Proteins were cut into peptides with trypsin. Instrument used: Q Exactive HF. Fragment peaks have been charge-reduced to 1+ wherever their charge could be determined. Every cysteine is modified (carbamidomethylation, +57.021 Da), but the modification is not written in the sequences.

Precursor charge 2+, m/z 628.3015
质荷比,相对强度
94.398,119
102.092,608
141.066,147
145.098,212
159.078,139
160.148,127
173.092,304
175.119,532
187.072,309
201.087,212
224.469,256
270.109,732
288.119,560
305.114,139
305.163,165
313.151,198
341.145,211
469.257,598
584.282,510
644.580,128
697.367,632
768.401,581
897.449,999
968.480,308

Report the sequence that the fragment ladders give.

In neutral form, the 2+ precursor at m/z 628.3015 has a mass of 1254.588 Da.

y ladder (C-terminus first), start = water + proton (19.018):
y1 175.119: +156.101 = R
y3 469.257: +294.138 = a gap consistent with F + F
y4 584.282: +115.025 = D
y5 697.367: +113.085 = L/I
y6 768.401: +71.034 = A
y7 897.449: +129.048 = E
y8 968.480: +71.031 = A
MH+ - last y ion: 287.12 = maybe T + W; order not shown

The b-ion series, read from the N-terminus, with a start of 1.007 (one proton):
b? 187.072: +186.065 = maybe W, or A + D, or E + G; order not shown
b? 288.119: +101.047 = T

From these steps alone: <gap 186.065>TAEALD<gap 294.138>R. Mass does not tell L from I, so L stands for either.

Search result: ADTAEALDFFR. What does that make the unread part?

Gap 186.065 -> AD (186.064)
Gap 294.138 -> FF (294.137)
The peptide's calculated mass is 1254.588 Da.

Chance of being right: 99%
Interpreted peaks: 897.449 -> y7 | 270.109 -> b3-18 | 697.367 -> y5 | 469.257 -> y3 | 768.401 -> y6 | 288.119 -> b3 | 175.119 -> y1 | 584.282 -> y4 | 187.072 -> b2 | 968.480 -> y8 | 173.092 -> internal TA | 201.087 -> internal AE | 145.098 -> internal TA-28 | 341.145 -> b4-18 | 305.163 -> y2-17 | 159.078 -> a2